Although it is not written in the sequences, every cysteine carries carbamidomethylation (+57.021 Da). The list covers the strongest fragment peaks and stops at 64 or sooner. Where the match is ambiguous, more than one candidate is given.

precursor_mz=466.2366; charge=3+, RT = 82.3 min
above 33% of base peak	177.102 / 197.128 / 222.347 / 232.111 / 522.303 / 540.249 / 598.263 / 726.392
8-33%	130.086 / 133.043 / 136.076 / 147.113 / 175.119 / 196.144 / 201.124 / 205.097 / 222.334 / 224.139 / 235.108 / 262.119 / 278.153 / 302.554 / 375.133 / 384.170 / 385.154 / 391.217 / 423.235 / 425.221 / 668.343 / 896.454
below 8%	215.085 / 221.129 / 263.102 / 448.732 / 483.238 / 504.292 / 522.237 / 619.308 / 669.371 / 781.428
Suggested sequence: QLCVDLKDFMK - 0.99
PTMs: only the fixed ones; Calculated mass: 1395.6890 Da; Backbone bonds with an ion: 7 of 10; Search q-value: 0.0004; Protein: dihydropyrimidine dehydrogenase (NADP(+)) (KK1_037821, A0A151REK5); Position in protein: 351-361; Organism: Cajanus cajan; Measured neutral mass: 1395.688 Da
Assigned peaks:
m/z 540.249: y4
m/z 598.263: b5-18
m/z 668.343: y5
m/z 130.086: y1-17
m/z 147.113: y1
m/z 896.454: y7
m/z 385.154: b3-17
m/z 133.043: immonium C(cam)
m/z 391.217: y6(2+)
m/z 425.221: y3
m/z 375.133: internal CVD
m/z 384.170: b3-18
m/z 224.139: b2-18
m/z 278.153: y2
m/z 448.732: y7(2+)
m/z 781.428: y6
m/z 522.237: y4-18
m/z 483.238: b4-18
Probable co-eluting peptide: GFGFVTFR, 2+, precursor 465.75. Ions: y1 175.119, b2 205.097, b3 262.119, y3 423.235, y4 522.303, y5 669.371, y6 726.392

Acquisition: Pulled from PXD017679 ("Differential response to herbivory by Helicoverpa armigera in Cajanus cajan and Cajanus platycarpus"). The specimen is from Cajanus cajan. Conditions of this sample: material: leaf. Protease for the digest: trypsin. Source instrument: Q Exactive HF.